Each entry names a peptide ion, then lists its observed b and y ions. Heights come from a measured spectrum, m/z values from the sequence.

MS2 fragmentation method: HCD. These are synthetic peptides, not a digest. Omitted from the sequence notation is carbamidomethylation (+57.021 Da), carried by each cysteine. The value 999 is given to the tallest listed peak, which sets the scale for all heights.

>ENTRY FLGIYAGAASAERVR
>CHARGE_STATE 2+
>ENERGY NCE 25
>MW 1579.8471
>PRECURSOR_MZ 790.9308
- 175.119/999 (y1)
- 318.181/951 (b3)
- 660.855/761 (y13^2)
- 430.288/738 (y3)
- 916.496/523 (y9)
- 1150.596/523 (y11)
- 717.400/428 (y6)
- 575.802/380 (y11^2)
- 261.160/357 (b2)
- 987.533/357 (y10)
- 1406.743/333 (b14)
- 1151.573/309 (b12)
- 431.265/262 (b4)
- 494.270/214 (y10^2)
- 594.329/214 (b5)
- 632.344/190 (y12^2)
- 793.424/190 (b8)
- 274.187/166 (y2)
- 859.474/166 (y8)
- 665.366/143 (b6)
- 630.368/119 (y5)
- 788.437/119 (y7)
- 430.241/71 (y8^2)
//

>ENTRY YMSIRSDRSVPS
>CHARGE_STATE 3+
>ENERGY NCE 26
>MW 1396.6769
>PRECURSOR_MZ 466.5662
- 552.294/999 (y10^2)
- 617.814/543 (y11^2)
- 598.298/174 (b10^2)
- 203.103/76 (y2)
- 106.050/54 (y1)
- 295.111/43 (b2)
- 508.778/22 (y9^2)
- 548.764/22 (b9^2)
- 452.236/11 (y8^2)
//

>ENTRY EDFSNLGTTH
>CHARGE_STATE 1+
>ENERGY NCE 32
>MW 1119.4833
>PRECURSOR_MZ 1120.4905
- 156.077/999 (y1)
- 415.194/689 (y4)
- 257.124/559 (y2)
- 528.278/340 (y5)
- 358.172/300 (y3)
- 245.077/210 (b2)
- 642.321/150 (y6)
- 706.304/150 (b6)
- 392.145/130 (b3)
- 876.421/130 (y8)
- 593.220/110 (b5)
- 729.353/100 (y7)
- 479.177/60 (b4)
- 763.326/40 (b7)
- 864.373/20 (b8)
//

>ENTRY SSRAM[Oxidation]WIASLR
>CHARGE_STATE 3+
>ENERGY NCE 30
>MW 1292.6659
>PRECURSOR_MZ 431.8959
- 446.272/999 (y4)
- 735.324/290 (b6)
- 549.245/260 (b5)
- 559.356/150 (y5)
- 375.235/140 (y3)
- 175.119/100 (y1)
- 368.166/70 (b6^2)
- 288.203/40 (y2)
- 745.436/40 (y6)
- 275.126/30 (b5^2)
- 402.210/30 (b4)
- 331.172/20 (b3)
- 603.824/20 (y10^2)
//

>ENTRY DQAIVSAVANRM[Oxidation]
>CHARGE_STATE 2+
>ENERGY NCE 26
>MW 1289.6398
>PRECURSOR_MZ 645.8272
- 315.130/999 (b3)
- 863.440/899 (y8)
- 764.372/749 (y7)
- 428.214/460 (b4)
- 244.093/440 (b2)
- 507.234/260 (y4)
- 606.303/240 (y5)
- 677.340/210 (y6)
- 976.524/190 (y9)
- 527.282/150 (b5)
- 1047.562/150 (y10)
- 436.197/110 (y3)
- 166.053/70 (y1)
- 614.314/50 (b6)
- 685.352/40 (b7)
- 784.420/40 (b8)
- 322.154/30 (y2)
- 432.224/20 (y8^2)
- 855.457/20 (b9)
- 1125.601/20 (b11)
- 524.284/10 (y10^2)
//

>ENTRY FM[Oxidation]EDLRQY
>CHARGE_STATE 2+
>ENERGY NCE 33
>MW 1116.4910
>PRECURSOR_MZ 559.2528
- 823.394/999 (y6)
- 579.325/709 (y4)
- 694.352/360 (y5)
- 182.081/190 (y1)
- 295.111/180 (b2)
- 970.430/180 (y7)
- 466.241/130 (y3)
- 485.719/70 (y7^2)
- 539.181/40 (b4)
- 808.366/40 (b6)
- 936.424/40 (b7)
- 310.140/30 (y2)
- 404.687/20 (b6^2)
- 424.154/20 (b3)
- 468.716/20 (b7^2)
//

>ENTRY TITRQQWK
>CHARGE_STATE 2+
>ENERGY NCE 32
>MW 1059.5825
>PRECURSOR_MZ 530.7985
- 728.405/999 (b6)
- 846.458/899 (y6)
- 147.113/689 (y1)
- 914.484/380 (b7)
- 215.139/270 (b2)
- 333.192/270 (y2)
- 423.733/170 (y6^2)
- 480.275/120 (y7^2)
- 600.346/60 (b5)
- 745.410/60 (y5)
- 457.746/40 (b7^2)
- 472.288/40 (b4)
//

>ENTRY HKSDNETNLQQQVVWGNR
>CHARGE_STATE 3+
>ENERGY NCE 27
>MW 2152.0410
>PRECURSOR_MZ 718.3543
- 631.331/999 (y5)
- 532.263/908 (y4)
- 730.399/681 (y6)
- 986.517/681 (y8)
- 712.332/613 (b12^2)
- 858.458/590 (y7)
- 346.183/431 (y3)
- 761.866/431 (b13^2)
- 584.273/363 (b10^2)
- 520.244/295 (b9^2)
- 648.302/295 (b11^2)
- 1114.575/295 (y9)
- 1039.480/272 (b9)
- 811.400/227 (b14^2)
- 926.396/227 (b8)
- 1167.539/204 (b10)
- 463.702/182 (b8^2)
- 711.306/136 (b6)
- 812.353/136 (b7)
- 175.119/91 (y1)
- 266.161/91 (b2)
- 289.162/68 (y2)
- 582.263/68 (b5)
- 904.440/68 (b15^2)
- 1227.659/68 (y10)
- 1295.597/68 (b11)
- 406.680/45 (b7^2)
- 468.220/45 (b4)
- 493.762/45 (y8^2)
- 1341.702/45 (y11)
- 429.733/23 (y7^2)
- 614.333/23 (y10^2)
//

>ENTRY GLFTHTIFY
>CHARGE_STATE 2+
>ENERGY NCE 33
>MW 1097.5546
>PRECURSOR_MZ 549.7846
- 182.081/999 (y1)
- 329.150/549 (y2)
- 657.336/420 (b6)
- 770.420/370 (b7)
- 917.488/190 (b8)
- 556.288/160 (b5)
- 171.113/120 (b2)
- 928.456/70 (y7)
- 781.388/40 (y6)
- 318.181/30 (b3)
- 419.229/30 (b4)
- 680.340/30 (y5)
//

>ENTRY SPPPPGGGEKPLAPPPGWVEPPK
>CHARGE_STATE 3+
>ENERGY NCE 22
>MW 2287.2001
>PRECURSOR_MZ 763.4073
- 1052.565/999 (y21^2)
- 552.298/533 (y10^2)
- 185.092/466 (b2)
- 1004.039/466 (y20^2)
- 282.145/200 (b3)
- 593.317/200 (b13^2)
- 1103.588/200 (y10)
- 955.512/133 (y19^2)
- 1185.626/133 (b13)
- 341.218/67 (y3)
//

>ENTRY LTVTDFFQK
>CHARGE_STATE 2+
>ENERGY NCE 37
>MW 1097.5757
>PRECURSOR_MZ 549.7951
- 785.383/999 (y6)
- 215.139/689 (b2)
- 422.240/649 (y3)
- 569.308/629 (y4)
- 275.171/569 (y2)
- 884.451/569 (y7)
- 684.335/410 (y5)
- 985.499/290 (y8)
- 147.113/180 (y1)
//